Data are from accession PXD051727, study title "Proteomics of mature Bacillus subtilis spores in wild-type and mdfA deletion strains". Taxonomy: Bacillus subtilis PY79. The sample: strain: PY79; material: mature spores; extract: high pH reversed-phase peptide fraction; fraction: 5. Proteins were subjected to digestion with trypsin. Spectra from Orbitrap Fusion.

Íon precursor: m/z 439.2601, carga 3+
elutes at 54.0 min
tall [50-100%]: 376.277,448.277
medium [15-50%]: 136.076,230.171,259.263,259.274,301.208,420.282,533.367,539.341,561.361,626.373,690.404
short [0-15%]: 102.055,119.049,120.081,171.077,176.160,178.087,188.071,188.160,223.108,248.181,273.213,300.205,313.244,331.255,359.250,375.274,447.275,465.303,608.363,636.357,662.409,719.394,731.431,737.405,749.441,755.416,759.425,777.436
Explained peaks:
- 376.277: y1
- 539.341: y2
- 626.373: y3
- 755.416: y4
- 301.208: b1
- 448.277: b2
- 561.361: b3
- 690.404: b4
- 777.436: b5
- 359.250: y1-NH3
- 608.363: y3-H2O
- 737.405: y4-H2O
- 759.425: b5-H2O
- 273.213: a1
- 420.282: a2
- 533.367: a3
- 662.409: a4
- 749.441: a5
- 102.055: Imm-E
- 120.081: Imm-F
- 136.076: Imm-Y
- 230.171: whole tag
ID: [TMT6plex]-AFIESYK[TMT6plex] (99%)
Modifications: a TMT 6/10/11-plex tag on the N-terminus and a TMT 6/10/11-plex tag on K7
Molecular formula: C57[13C]8H100N10[15N]2O16
Precursor error: -0.4 ppm
Intensity explained: 85%
Bond coverage: 6 of 6
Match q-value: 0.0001
Protein match: FMN-dependent NADH:quinone oxidoreductase 2 (azoR2, O32224)
Location: 25-31
Species: Bacillus subtilis